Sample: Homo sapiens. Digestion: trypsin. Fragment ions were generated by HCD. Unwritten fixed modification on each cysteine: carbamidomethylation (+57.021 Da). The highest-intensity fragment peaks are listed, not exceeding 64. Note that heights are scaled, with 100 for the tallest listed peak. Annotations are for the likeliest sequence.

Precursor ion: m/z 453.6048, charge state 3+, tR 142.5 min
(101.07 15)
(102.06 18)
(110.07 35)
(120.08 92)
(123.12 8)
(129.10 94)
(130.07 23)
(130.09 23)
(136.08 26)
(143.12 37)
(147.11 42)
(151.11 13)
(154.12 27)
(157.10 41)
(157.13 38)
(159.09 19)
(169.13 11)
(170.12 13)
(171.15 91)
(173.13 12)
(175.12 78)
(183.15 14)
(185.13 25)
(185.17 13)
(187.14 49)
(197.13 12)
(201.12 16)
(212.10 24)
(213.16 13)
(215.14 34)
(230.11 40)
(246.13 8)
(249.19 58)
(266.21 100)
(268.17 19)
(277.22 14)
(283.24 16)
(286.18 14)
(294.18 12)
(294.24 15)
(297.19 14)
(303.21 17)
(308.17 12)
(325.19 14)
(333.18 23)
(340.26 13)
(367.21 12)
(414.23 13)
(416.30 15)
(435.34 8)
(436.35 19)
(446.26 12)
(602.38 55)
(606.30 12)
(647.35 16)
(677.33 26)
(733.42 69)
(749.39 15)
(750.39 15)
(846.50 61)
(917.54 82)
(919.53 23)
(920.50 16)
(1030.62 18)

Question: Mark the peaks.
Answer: 175.12 = y1 +R; 303.21 = y2 +K; 416.30 = y3 +L; 602.38 = y4 +W; 733.42 = y5 +M; 367.21 = y5++; 846.50 = y6 +L; 917.54 = y7 +A; 1030.62 = y8 +L; 157.10 = b2 +VG; 129.10 = a2; 212.10 = int GAT-H2O; 230.11 = int GAT; 159.09 = imm. W

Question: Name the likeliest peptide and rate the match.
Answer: VGATLALMWLKR (near certain, 99%)

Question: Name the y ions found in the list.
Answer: y1, y2, y3, y4, y5, y6, y7 and y8.

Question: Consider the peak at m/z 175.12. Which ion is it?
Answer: For m/z 175.12, the assignment is y1: the last residue (R), charge 1+.

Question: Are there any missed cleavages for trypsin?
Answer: The count is 1, after K11.